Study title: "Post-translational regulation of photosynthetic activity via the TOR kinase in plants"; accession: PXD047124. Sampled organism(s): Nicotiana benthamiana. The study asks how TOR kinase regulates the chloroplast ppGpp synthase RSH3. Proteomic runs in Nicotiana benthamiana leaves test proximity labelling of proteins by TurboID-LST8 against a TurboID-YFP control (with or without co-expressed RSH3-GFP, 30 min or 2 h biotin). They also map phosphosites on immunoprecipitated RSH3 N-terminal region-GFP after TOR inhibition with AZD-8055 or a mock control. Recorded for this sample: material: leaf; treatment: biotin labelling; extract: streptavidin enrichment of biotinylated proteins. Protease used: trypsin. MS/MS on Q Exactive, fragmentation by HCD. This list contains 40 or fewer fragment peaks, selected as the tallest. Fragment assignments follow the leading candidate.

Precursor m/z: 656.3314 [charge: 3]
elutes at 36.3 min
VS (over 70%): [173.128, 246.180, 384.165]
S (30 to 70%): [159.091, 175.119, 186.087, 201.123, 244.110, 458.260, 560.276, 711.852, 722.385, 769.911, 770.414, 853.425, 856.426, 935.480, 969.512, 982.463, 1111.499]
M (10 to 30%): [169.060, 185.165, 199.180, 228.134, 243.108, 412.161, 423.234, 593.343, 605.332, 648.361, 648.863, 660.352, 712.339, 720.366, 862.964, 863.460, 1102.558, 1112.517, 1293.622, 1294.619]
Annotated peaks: {"y2": 246.180, "y4": 458.260, "y5": 605.332, "y7": 856.426, "y8": 969.512, "y12++": 720.366, "b2": 186.087, "b3": 243.108, "y12-NH3++": 711.852, "b2-NH3": 169.060, "b4-NH3": 412.161, "imm(W)": 159.091}
Plausible peptides:
- ANGWVQDNIINHFPDVK, probability 0.99
Molecular formula: C89H131N25O26
Theoretical neutral mass: 1965.9697 Da
Bonds covered: 8 of 16
Neutral mass: 1965.972 Da